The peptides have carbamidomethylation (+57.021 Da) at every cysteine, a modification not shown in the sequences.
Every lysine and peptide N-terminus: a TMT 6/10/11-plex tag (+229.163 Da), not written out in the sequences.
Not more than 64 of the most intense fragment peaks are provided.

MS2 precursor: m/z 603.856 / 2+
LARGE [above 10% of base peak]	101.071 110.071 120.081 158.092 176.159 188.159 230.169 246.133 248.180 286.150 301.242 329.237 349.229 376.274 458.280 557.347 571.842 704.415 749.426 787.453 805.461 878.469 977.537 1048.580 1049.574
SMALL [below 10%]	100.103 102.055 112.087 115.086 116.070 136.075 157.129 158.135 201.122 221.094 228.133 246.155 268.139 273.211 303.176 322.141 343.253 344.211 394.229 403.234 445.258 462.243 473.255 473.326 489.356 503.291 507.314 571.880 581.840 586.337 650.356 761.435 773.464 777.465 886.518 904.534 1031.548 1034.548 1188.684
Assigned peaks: Imm-Q = 101.07, Imm-E = 102.06, Imm-R-NH3 = 112.09, Imm-F = 120.08, y1-NH3 = 158.09, tag ion = 230.17, y2-NH3 = 286.15, a1 = 301.24, y2 = 303.18, b1 = 329.24, b2 = 458.28, y4 = 503.29, b3 = 557.35, y5 = 650.36, b4 = 704.42, y6 = 749.43, a5 = 777.47, b5-H2O = 787.45, b5 = 805.46, y7 = 878.47, b6-H2O = 886.52, b6 = 904.53
Leading candidate: VEVFTVQR, confident, 99%
Monoisotopic mass: 1205.6971 Da
Intensity explained: 47%
Cleavages seen: 6 of 7
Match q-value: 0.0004
Protein match: Macrophage mannose receptor 1-like (NEMVEDRAFT_v1g238062, A7RGE1)
Taxon: Nematostella vectensis
Order not fixed by the main ion series: Q7-R8

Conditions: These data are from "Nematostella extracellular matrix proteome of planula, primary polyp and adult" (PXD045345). Taxonomy: Nematostella vectensis. The sample: material: decellularized mesoglea (extracellular matrix). Digestion protease: trypsin. What were the spectra measured on? Q Exactive.